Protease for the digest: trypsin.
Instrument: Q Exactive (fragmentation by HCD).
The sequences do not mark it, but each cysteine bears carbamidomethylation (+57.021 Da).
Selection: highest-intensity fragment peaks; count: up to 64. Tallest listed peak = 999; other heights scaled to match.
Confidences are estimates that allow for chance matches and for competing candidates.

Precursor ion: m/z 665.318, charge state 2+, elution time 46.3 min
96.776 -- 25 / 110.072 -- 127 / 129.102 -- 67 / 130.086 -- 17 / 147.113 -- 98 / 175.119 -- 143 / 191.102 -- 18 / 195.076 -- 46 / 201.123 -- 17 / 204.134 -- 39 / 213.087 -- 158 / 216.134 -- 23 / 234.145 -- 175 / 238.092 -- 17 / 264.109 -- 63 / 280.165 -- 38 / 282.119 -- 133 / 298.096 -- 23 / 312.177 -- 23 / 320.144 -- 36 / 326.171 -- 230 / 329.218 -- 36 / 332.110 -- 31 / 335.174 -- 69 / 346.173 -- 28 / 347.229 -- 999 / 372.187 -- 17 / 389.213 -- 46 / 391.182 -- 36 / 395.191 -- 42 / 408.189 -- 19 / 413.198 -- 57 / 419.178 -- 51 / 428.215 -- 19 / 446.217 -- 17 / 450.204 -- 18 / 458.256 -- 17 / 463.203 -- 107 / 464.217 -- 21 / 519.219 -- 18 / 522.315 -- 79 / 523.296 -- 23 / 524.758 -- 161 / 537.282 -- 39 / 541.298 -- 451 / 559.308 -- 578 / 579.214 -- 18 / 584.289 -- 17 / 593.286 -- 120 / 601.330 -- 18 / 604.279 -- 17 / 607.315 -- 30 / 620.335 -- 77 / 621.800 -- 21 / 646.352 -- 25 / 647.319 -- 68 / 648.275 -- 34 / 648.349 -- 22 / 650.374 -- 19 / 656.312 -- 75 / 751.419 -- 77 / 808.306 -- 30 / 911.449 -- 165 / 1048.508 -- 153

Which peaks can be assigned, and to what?
175.119 [y1 +R], 312.177 [y2 +H], 522.315 [y4 +PL], 650.374 [y5 +Q], 751.419 [y6 +T], 911.449 [y7 +C], 1048.508 [y8 +H], 524.758 [y8^2+], 593.286 [y9^2+ +H], 621.800 [y10^2+ +G], 282.119 [b3 +SGH], 419.178 [b4 +H], 579.214 [b5 +C], 264.109 [b3-H2O], 391.182 [a4], 656.312 [precursor-H2O^2+], 110.072 [imm. H]

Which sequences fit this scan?
SGHHCTQPLHR (0.99)

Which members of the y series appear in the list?
y1, y2, y4, y5, y6, y7, y8, y9 and y10.

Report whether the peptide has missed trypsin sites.
None.

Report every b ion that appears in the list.
b3, b4 and b5.

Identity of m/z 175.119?
m/z 175.119 is assigned as y1, that is, the last residue (R), charge 1+.